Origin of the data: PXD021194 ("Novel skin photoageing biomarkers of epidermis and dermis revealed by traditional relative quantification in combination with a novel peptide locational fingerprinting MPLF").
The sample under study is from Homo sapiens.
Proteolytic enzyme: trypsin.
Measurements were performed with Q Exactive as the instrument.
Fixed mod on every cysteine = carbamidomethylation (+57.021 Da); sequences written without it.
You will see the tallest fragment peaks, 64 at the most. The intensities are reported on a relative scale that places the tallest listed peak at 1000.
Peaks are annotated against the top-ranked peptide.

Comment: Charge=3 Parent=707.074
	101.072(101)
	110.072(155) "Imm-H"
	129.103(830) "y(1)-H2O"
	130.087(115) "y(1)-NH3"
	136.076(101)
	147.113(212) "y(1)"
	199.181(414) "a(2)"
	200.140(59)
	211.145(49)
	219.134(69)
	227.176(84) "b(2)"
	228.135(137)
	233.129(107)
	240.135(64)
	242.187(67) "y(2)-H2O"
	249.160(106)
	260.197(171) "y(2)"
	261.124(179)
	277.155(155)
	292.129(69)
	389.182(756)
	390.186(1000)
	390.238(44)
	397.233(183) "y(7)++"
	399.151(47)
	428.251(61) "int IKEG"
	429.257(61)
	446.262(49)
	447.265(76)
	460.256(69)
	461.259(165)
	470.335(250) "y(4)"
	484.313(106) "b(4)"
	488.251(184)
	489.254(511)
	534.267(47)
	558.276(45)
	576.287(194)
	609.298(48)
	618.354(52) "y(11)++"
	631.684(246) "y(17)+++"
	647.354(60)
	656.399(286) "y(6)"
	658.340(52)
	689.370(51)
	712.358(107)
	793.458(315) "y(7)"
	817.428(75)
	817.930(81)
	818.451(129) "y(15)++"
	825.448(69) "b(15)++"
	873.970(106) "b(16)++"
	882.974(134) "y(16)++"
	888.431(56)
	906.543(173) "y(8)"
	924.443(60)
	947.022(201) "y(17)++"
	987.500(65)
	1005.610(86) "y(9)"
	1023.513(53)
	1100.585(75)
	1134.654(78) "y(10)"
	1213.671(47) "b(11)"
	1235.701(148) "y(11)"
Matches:
  LIKEGETITEVIHGEPIIK (very strong, 99%)
Chemical formula: C96H163N23O30 | Calculated mass: 2118.1936 Da | Matched intensity: 47% | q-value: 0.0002 | Protein: Periostin (POSTN, Q15063) | Residues: 713-731 | Protein's organism: Homo sapiens | Neutral mass: 2118.200 Da | Residues whose order the peaks leave open: G5-I8, G14-E15